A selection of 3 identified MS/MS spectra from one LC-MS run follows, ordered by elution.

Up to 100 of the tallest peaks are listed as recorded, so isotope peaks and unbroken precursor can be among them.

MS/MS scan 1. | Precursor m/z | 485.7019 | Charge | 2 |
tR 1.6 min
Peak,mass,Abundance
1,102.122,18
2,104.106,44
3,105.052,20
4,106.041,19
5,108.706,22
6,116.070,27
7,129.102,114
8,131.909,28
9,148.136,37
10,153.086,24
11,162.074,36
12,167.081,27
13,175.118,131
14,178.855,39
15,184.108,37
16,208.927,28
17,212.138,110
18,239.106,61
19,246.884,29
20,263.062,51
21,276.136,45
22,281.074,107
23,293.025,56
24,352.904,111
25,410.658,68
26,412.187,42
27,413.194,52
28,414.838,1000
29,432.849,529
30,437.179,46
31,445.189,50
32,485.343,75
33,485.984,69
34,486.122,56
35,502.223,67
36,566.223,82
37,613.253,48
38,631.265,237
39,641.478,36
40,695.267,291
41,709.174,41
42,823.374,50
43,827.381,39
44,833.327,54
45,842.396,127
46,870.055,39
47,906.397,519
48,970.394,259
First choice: M[+15.9949]KEEM[+15.9949]DR
Reliability: probable
Mods: oxidation on M1 and oxidation on M5 | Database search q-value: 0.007
Interpreted peaks:
175.118 → y1
437.179 → y3
566.223 → y4
695.267 → y5
823.374 → y6
412.187 → y6²⁺
276.136 → b2
502.223 → y4-CH4SO
631.265 → y5-CH4SO
212.138 → b2-CH4SO
970.394 → precursor

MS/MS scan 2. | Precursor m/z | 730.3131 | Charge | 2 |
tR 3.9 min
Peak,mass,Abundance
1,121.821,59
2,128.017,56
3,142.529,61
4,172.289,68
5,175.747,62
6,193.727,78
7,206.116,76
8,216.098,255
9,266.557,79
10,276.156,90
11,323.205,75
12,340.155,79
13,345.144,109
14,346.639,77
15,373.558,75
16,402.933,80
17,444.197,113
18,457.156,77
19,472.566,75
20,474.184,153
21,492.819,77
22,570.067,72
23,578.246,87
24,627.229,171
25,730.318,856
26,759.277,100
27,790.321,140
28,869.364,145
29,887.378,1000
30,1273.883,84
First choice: SQEEVPPDSDDNK
Reliability: confident
Mods: none | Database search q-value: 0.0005
Interpreted peaks:
578.246 → y5
790.321 → y7
887.378 → y8
444.197 → y8²⁺
216.098 → b2
345.144 → b3
474.184 → b4
869.364 → y8-H2O
457.156 → b4-NH3
730.318 → precursor²⁺
627.229 → int. PPDSDD

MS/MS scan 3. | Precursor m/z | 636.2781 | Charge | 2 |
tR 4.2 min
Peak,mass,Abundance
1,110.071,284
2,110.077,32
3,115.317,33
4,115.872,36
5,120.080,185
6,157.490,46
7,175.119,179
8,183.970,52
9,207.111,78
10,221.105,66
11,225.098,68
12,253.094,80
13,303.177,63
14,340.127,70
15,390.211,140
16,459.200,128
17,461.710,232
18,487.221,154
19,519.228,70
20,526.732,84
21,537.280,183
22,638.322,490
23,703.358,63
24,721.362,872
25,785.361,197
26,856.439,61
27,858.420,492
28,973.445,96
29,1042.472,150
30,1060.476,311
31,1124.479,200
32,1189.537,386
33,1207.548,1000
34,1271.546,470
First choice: FSDHM[+15.9949]TFSQR
Reliability: confident
Mods: oxidation on M5 | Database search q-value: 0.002
Interpreted peaks:
175.119 → y1
303.177 → y2
390.211 → y3
537.280 → y4
638.322 → y5
785.361 → y6
461.710 → y7²⁺
519.228 → y8²⁺
1124.479 → y9
721.362 → y6-CH4SO
858.420 → y7-CH4SO
973.445 → y8-CH4SO
1060.476 → y9-CH4SO
207.111 → a2
1271.546 → precursor
340.127 → int. SDH
110.071 → Imm-H
120.080 → Imm-F

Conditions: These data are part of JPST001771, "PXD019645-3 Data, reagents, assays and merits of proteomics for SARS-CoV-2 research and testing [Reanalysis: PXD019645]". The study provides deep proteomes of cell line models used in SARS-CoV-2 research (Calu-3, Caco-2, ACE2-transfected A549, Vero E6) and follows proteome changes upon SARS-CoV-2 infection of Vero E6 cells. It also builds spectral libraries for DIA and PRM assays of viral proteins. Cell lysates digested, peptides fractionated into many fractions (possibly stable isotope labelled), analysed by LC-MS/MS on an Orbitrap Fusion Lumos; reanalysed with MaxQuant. Sample conditions: material: cells. The protein sample was treated with trypsin for digestion. The instrument used was Orbitrap Fusion Lumos.